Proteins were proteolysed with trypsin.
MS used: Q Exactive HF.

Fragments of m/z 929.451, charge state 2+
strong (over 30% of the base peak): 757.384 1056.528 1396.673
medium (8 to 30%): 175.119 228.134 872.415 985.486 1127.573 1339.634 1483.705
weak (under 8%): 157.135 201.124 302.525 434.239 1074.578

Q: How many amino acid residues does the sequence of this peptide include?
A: 18 residues long.

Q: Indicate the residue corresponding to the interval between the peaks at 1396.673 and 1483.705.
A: Here the gap is 87.032, a match for serine (S) with its residue mass of 87.032.

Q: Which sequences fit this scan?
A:
#1 GGIFSGPDAALDPEEQVR: high, 99%

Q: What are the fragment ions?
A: 175.119 y1; 228.134 b3; 757.384 y6; 872.415 y7; 985.486 y8; 1056.528 y9; 1127.573 y10; 1339.634 y12; 1396.673 y13; 1483.705 y14

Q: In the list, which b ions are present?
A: b3.

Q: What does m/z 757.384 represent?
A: The identity of the m/z 757.384 peak is y6: the last 6 residues (PEEQVR), charge 1+.